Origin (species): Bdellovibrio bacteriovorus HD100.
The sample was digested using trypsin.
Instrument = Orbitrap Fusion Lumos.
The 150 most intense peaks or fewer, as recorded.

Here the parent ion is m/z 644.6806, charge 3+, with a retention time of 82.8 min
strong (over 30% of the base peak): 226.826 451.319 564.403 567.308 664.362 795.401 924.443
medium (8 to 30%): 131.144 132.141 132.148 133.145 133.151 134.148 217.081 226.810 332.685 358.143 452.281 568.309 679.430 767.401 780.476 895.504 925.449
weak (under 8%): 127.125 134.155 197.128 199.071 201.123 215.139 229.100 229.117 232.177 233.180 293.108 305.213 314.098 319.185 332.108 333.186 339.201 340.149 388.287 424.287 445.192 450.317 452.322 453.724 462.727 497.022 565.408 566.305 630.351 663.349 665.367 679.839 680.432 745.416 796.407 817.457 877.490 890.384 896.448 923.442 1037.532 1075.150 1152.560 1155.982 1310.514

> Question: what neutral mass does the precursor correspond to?
Evaluating 3 × (m/z − 1.00728) gives 1931.020 Da.

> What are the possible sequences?
(tmtpro)-FDPMEIDTDIK(tmtpro)
Match confidence: confident
Lower-ranked matches: none

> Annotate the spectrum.
127.125 is reporter ion, 131.144 is reporter ion, 132.141 is reporter ion, 132.148 is reporter ion, 133.145 is reporter ion, 133.151 is reporter ion, 134.148 is reporter ion, 134.155 is reporter ion, 199.071 is int. DT-H2O, 201.123 is int. ID-CO, 217.081 is int. DT, 229.100 is int. PM, 229.117 is int. ID, 305.213 is whole tag, 314.098 is int. DTD-H2O, 332.108 is int. DTD, 358.143 is int. PME, 424.287 is a1, 445.192 is int. IDTD, 451.319 is y1, 452.281 is b1, 452.322 is y1 M+1, 564.403 is y2, 565.408 is y2 M+1, 567.308 is b2, 568.309 is b2 M+1, 664.362 is b3, 665.367 is b3 M+1, 679.430 is y3, 680.432 is y3 M+1, 767.401 is a4, 780.476 is y4, 795.401 is b4, 796.407 is b4 M+1, 877.490 is y5-H2O, 895.504 is y5, 896.448 is a5, 924.443 is b5, 925.449 is b5 M+1, 1037.532 is b6, 1152.560 is b7

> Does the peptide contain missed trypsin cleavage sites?
No.

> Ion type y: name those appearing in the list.
y1, y2, y3, y4 and y5.